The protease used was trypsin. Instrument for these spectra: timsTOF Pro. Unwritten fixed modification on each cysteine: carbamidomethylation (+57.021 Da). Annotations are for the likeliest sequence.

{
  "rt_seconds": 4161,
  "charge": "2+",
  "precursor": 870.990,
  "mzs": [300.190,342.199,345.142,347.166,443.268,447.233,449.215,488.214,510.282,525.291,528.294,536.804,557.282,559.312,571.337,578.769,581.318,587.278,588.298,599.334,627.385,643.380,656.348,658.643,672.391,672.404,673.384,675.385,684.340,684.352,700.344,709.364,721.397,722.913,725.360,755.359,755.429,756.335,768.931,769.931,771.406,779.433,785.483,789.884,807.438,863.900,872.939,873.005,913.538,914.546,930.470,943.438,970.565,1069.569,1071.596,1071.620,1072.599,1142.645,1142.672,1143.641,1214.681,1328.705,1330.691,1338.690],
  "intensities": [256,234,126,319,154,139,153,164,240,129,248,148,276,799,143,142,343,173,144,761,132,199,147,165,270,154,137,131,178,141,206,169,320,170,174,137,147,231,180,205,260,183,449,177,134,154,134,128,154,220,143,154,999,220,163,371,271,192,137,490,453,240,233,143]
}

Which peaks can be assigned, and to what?
y3	347.166
y5	559.312
y6	672.404
y7	785.483
y8	913.538
y9	970.565
y10	1071.620
y11	1142.645
y13	1328.705
y14++	721.397
b3	300.190
b5	528.294
b6	599.334
b8	771.406
b11	1069.569
y13-NH3++	656.348
y15-H2O++	768.931
b5-H2O	510.282
b6-H2O	581.318
a6	571.337
int. LLD	342.199

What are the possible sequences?
- SVLLDAATGQLLLVDGR - firm

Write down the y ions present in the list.
y3, y5, y6, y7, y8, y9, y10, y11, y13 and y14.

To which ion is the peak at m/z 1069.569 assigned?
The peak at m/z 1069.569 is the ion b11, which here means the first 11 residues (SVLLDAATGQL), charge 1+.

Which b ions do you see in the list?
b3, b5, b6, b8 and b11.

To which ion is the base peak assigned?
The identity of the m/z 970.565 peak is y9: the last 9 residues (GQLLLVDGR), charge 1+.